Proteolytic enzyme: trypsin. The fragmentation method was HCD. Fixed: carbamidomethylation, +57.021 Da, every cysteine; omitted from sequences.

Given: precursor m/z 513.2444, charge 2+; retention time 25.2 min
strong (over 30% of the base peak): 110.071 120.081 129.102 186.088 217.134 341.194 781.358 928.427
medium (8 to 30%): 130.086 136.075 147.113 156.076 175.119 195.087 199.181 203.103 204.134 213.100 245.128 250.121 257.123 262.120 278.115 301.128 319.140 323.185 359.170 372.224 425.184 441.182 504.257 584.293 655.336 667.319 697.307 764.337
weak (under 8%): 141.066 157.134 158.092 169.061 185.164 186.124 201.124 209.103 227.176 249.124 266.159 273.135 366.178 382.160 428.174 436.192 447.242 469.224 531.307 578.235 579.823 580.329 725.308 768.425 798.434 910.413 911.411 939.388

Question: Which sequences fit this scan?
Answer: PFNYYHGK 99%

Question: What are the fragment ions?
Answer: y(1) +K 147.113; y(2) +G 204.134; y(3) +H 341.194; y(4) +Y 504.257; y(5) +Y 667.319; y(6) +N 781.358; y(7) +F 928.427; b(2) +PF 245.128; b(3) +N 359.170; y(1)-18 129.102; y(1)-17 130.086; y(2)-18 186.124; y(3)-18 323.185; y(6)-17 764.337; y(7)-17 911.411; a(2) 217.134; HG internal 195.087; FN internal 262.120; YH-28 internal 273.135; NY internal 278.115; YH internal 301.128; FNY internal 425.184; NYYH internal 578.235; H immonium 110.071; F immonium 120.081; Y immonium 136.075

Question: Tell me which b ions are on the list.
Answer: b2 and b3.

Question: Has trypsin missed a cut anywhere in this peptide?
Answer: Missed sites: 0.

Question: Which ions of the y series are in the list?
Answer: y1, y2, y3, y4, y5, y6 and y7.

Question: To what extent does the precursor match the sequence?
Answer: A theoretical m/z of 513.2456 puts the error at -2.4 ppm.